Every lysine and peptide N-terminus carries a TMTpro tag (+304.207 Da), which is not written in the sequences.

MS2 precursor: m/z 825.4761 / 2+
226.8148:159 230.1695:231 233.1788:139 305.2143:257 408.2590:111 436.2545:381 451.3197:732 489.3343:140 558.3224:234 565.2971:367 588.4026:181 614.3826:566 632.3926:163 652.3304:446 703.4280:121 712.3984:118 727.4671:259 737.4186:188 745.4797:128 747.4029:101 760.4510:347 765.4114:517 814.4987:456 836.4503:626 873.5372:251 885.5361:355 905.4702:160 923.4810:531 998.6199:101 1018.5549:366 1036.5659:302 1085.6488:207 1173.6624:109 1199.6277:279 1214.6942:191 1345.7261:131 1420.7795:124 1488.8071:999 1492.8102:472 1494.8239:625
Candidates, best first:
#1 MESLASLYK [0.99]
Modifications: only the fixed ones
Formula: C62[13C]14H126N12[15N]4O21S
Calculated monoisotopic mass: 1648.9355 Da
Precursor mass error: +1.3 ppm
Intensity explained: 62%
Residues whose order the peaks leave open: none
Marked peaks:
mz,ion
305.21,intact tag
408.26,a1
436.25,b1
451.32,y1
565.30,b2
614.38,y2
652.33,b3
727.47,y3
737.42,a4
747.40,b4-H2O
765.41,b4
814.50,y4
836.45,b5
885.54,y5
905.47,b6-H2O
923.48,b6
998.62,y6
1018.55,b7-H2O
1036.57,b7
1085.65,y7
1199.63,b8
1214.69,y8
Apparently also in the isolation window: ALVDGIGQGGIYLAQNM(ox)K [z=3] - b2 489.33, b3 588.40, b4 703.43, y3 712.40, b5 760.45, b6 873.54

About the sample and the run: Digest: trypsin. The data come from Orbitrap Fusion Lumos.